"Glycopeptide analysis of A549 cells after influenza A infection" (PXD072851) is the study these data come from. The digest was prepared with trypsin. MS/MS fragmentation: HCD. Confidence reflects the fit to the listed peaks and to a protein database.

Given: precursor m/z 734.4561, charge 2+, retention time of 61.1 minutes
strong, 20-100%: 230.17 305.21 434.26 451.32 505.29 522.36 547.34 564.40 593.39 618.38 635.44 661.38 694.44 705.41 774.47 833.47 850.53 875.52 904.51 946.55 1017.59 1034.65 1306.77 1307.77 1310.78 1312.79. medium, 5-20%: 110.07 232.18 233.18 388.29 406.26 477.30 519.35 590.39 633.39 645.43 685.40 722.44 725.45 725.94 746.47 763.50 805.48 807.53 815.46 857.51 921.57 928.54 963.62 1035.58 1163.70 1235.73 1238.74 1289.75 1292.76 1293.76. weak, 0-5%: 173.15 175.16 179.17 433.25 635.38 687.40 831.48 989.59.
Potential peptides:
* (tmtpro)-EALSQALK(tmtpro) (high, 99%)
Elemental formula: C53[13C]14H116N12[15N]4O19; Precursor mass error: +1.5 ppm; Share of listed intensity explained: 48%; Bond coverage: 7 of 7; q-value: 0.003; From protein: Nuclear exosome regulator NRDE2 (NRDE2, Q9H7Z3); Protein positions: 985-992; Organism: Homo sapiens; Measured neutral mass: 1466.898 Da; Order not fixed by the main ion series: none
Annotation: whole tag (305.21) | a_1 (406.26) | b_1 (434.26) | y_1 (451.32) | a_2 (477.30) | b_2 (505.29) | y_2 (564.40) | a_3 (590.39) | b_3 (618.38) | y_3 (635.44) | b_4-H2O (687.40) | b_4 (705.41) | precursor-H2O^2 (725.45) | precursor-NH3^2 (725.94) | y_4-NH3 (746.47) | y_4 (763.50) | a_5 (805.48) | b_5-H2O (815.46) | b_5 (833.47) | y_5 (850.53) | b_6 (904.51) | y_6 (963.62) | a_7 (989.59) | b_7 (1017.59) | y_7 (1034.65)
Likely also present: (tmtpro)-ELNITAAK(tmtpro) (2+, m/z 734.46): y_2 (522.36) | b_2 (547.34) | y_3 (593.39) | b_3 (661.38) | y_4 (694.44) | b_4 (774.47) | y_5 (807.53) | b_5 (875.52) | y_6 (921.57) | b_6 (946.55)